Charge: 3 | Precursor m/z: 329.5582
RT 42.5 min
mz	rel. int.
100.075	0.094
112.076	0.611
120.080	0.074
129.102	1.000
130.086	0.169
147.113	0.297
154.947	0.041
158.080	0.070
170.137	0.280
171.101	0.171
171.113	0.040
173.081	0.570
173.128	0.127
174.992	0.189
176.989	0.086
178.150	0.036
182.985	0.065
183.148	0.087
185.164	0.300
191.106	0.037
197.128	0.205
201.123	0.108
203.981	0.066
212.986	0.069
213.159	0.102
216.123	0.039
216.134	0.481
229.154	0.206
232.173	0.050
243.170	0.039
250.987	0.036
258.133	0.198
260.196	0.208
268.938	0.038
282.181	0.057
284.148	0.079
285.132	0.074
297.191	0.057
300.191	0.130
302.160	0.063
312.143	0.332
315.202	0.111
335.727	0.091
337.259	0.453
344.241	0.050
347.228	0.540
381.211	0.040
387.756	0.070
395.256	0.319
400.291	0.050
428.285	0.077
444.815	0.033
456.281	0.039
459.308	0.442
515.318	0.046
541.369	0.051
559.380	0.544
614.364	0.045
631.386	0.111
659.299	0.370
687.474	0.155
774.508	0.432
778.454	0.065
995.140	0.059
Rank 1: VLSSVKIKL (prob. 95%)
Modified residues: none
Molecular formula: C46H87N11O12
Monoisotopic mass: 985.6536 Da
Precursor mass error: -0.8 ppm
Bond coverage: 4 of 8
Organism: Homo sapiens
Neutral mass: 985.653 Da
Fragment ions: 185.16 (a2), 213.16 (b2), 243.17 (y2-NH3), 260.20 (y2), 282.18 (b3-H2O), 300.19 (b3), 335.73 (y6-NH3^2), 344.24 (y6^2), 387.76 (y7^2), 428.29 (b8^2), 687.47 (y6), 774.51 (y7)

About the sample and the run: Sample source (organism): Homo sapiens. A protease was not used on the sample before the peptides were measured. Instrument of acquisition: Orbitrap Fusion Lumos.